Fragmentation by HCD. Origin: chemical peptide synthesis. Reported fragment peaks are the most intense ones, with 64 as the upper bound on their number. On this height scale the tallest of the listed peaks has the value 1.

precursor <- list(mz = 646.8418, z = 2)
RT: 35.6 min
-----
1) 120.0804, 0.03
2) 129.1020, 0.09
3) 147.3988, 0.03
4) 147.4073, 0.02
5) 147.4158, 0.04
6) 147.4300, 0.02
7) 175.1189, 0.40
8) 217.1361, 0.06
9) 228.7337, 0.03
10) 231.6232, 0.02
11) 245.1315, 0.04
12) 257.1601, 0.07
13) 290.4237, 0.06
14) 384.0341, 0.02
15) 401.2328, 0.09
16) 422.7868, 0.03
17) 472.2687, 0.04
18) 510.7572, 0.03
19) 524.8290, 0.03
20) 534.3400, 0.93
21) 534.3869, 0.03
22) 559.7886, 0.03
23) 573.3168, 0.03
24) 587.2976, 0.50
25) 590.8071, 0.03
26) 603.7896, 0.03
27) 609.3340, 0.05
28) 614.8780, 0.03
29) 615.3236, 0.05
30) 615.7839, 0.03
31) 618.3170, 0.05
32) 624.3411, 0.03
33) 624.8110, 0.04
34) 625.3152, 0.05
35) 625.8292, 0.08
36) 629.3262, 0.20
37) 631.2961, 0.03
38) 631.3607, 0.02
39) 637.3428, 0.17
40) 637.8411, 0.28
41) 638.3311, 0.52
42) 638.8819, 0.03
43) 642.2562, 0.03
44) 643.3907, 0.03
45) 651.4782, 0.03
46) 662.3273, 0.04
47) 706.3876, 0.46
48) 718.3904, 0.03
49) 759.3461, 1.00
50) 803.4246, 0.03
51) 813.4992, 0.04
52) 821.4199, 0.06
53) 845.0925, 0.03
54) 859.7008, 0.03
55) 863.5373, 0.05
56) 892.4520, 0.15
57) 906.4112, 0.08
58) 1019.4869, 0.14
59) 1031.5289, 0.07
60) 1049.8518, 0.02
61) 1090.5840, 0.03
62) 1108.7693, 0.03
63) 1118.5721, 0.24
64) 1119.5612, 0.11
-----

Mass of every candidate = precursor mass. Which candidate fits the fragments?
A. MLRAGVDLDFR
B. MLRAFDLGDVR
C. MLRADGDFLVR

C - MLRADGDFLVR.

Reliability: confident
Fragment assignments: Imm-F = 120.0804, y1+ = 175.1189, a2+ = 217.1361, b2+ = 245.1315, y2-NH3+ = 257.1601, b3+ = 401.2328, b4+ = 472.2687, y4+ = 534.3400, b10++ = 559.7886, b5+ = 587.2976, y5-H2O+ = 631.3607, precursor-H2O++ = 637.8411, precursor-NH3++ = 638.3311, y6+ = 706.3876, b7+ = 759.3461, y7+ = 821.4199, y8+ = 892.4520, b8+ = 906.4112, y9-NH3+ = 1031.5289, b10+ = 1118.5721